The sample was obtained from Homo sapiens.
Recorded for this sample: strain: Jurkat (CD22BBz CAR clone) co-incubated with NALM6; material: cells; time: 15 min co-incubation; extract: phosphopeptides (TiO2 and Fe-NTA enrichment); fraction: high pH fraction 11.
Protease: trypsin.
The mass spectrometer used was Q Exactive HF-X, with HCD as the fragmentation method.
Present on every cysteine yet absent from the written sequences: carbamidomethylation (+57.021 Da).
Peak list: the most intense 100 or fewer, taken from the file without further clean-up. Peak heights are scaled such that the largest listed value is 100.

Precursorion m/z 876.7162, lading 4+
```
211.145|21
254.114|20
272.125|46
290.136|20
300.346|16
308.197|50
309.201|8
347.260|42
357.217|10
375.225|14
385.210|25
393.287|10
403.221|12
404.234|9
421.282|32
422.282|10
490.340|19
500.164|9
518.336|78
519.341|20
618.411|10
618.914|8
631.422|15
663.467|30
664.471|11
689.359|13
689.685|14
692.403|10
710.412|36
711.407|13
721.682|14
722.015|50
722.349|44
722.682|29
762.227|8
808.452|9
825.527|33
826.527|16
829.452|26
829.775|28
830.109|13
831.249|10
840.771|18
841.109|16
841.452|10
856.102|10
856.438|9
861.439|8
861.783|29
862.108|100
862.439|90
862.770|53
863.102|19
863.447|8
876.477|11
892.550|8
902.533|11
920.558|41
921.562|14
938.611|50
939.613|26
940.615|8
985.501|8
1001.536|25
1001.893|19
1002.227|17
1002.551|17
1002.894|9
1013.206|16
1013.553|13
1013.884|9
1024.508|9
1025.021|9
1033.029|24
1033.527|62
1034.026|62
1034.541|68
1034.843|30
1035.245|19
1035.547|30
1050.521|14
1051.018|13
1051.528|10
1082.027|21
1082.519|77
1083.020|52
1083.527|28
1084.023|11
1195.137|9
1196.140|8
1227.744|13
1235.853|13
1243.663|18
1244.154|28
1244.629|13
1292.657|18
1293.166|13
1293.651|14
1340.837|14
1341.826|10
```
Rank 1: TSTLPPLPLPPLLPGDDDM[Oxidation]DS[Phospho]PK[Label:2H(4)]ETLPSK[Label:2H(4)]PVK[Label:2H(4)] - fairly high, 90%
Elemental formula: C153H240[2H]12N35O53PS
Calculated monoisotopic mass: 3502.8311 Da
Precursor mass error: +1.3 ppm
Intensity explained: 64%
Protein's organism: Homo sapiens
Stretches of unproven order: T1-T3, P5-L7, P8-L9, P10-L12, P14-S21, P22-L26, P27-K29, P30-K32
Peak labels: 862.11 -> y23+++, 862.44 -> y23+++ M+1, 518.34 -> PPLPL internal, 1082.52 -> y19++, 1034.54 -> y28+++, 1034.03 -> y19-H3PO4++ M+1, 1033.53 -> y19-H3PO4++, 862.77 -> y23+++ M+2, 1083.02 -> y19++ M+1, 722.02 -> y19+++, 308.20 -> LPP internal, 272.13 -> b3-H2O+, 722.35 -> y19+++ M+1, 347.26 -> y3+, 920.56 -> b9+, 710.41 -> b7+, 421.28 -> LPPL internal, 663.47 -> y6+, 722.68 -> y19+++ M+2, 1083.53 -> y19++ M+2, 1244.15 -> y23-H3PO4++ M+1, 385.21 -> b4-H2O+, 211.15 -> LP internal, 519.34 -> PPLPL internal M+1, 290.14 -> b3+, 863.10 -> y23+++ M+3, 1292.66 -> y23++, 1243.66 -> y23-H3PO4++, 631.42 -> PLPPLL internal, 375.23 -> a4+, 1050.52 -> y19-CH4SO++, 921.56 -> b9+ M+1, 1340.84 -> b13+, 1051.02 -> y19-CH4SO++ M+1, 1227.74 -> b12+, 1293.17 -> y23++ M+1, 403.22 -> b4+, 664.47 -> y6+ M+1, 1084.02 -> y19++ M+3, 902.53 -> b9-H2O+, 422.28 -> LPPL internal M+1, 618.41 -> y11++, 692.40 -> b7-H2O+, 1051.53 -> y19-CH4SO++ M+2, 500.16 -> PGDDD internal, 1195.14 -> y22-H3PO4++, 309.20 -> LPP internal M+1, 892.55 -> a9+, 618.91 -> y11++ M+1